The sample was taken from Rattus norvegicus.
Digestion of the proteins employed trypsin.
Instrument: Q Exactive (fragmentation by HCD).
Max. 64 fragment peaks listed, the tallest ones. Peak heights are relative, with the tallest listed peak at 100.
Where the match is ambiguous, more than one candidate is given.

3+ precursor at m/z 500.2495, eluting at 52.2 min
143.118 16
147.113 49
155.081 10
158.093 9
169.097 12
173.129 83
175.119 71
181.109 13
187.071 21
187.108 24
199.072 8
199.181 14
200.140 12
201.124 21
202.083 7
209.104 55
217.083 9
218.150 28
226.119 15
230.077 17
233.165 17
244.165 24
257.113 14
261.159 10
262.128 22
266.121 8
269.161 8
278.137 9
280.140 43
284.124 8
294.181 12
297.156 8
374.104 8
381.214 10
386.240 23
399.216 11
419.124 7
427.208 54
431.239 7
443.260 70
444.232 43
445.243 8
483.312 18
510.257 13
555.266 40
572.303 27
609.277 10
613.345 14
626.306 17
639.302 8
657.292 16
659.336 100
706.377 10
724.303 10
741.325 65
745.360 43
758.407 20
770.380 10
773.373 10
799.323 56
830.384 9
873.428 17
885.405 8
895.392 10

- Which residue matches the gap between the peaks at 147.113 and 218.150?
  The gap comes to 71.037. The residue that fits is alanine (A), residue mass 71.037.

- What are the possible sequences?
  HAAFQADVSEGPAAK, 0.99

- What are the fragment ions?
  659.336 = y7, 443.260 = y5, 741.325 = b7, 209.104 = b2, 427.208 = b4, 147.113 = y1, 280.140 = b3, 555.266 = b5, 218.150 = y2, 572.303 = y6, 187.108 = int. VS, 386.240 = y4, 262.128 = b3-H2O, 187.071 = int. AD, 201.124 = y2-NH3, 758.407 = y8, 626.306 = b6, 873.428 = y9, 226.119 = int. GPA, 181.109 = a2, 200.140 = y2-H2O, 169.097 = int. PA, 399.216 = a4, 155.081 = int. GP, 724.303 = b7-NH3, 609.277 = b6-NH3, 278.137 = b5++, 217.083 = int. SE, 297.156 = int. GPAA, 284.124 = int. EGP, 199.072 = int. SE-H2O